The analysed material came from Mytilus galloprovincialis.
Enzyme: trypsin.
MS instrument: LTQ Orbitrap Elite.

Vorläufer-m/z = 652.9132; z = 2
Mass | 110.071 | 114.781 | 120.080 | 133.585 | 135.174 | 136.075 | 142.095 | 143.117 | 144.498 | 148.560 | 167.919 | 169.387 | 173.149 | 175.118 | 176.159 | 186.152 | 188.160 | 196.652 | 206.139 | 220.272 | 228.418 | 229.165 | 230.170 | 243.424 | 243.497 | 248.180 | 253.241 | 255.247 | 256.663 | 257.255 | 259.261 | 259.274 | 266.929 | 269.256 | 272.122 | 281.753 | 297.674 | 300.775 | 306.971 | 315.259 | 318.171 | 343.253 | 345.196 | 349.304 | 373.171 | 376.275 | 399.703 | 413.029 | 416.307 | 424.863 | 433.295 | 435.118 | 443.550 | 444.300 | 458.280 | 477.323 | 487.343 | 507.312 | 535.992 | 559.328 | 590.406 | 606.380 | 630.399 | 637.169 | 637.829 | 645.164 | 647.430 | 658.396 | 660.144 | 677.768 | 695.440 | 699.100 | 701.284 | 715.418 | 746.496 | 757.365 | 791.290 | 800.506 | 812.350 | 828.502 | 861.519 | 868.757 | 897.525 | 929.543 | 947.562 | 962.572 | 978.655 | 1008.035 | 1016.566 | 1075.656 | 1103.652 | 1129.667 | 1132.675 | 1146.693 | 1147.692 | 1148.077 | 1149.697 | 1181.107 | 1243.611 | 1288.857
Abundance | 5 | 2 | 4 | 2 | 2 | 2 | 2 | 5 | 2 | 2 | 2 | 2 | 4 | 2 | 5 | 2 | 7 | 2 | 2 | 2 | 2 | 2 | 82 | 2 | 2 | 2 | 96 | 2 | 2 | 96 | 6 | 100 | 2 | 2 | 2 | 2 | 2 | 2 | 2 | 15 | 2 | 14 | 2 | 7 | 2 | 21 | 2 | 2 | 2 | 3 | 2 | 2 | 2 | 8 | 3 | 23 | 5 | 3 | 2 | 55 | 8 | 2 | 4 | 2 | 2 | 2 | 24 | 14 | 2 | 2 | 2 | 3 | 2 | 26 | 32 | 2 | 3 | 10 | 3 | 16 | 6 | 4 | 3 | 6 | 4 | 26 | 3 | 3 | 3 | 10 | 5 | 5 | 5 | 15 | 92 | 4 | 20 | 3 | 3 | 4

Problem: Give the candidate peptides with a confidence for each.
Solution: [+229.1629]-LTDVGLTK[+229.1629] (99%)

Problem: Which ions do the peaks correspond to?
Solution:
ion	m/z
whole tag	230.17
int(DVG)	272.12
a_1	315.26
b_1	343.25
int(TDVG)	373.17
y_1	376.28
a_2	416.31
b_2	444.30
y_2	477.32
b_3	559.33
y_3	590.41
y_4-NH3	630.40
y_4	647.43
b_4	658.40
b_5	715.42
y_5	746.50
a_6	800.51
b_6	828.50
y_6	861.52
b_7	929.54
y_7	962.57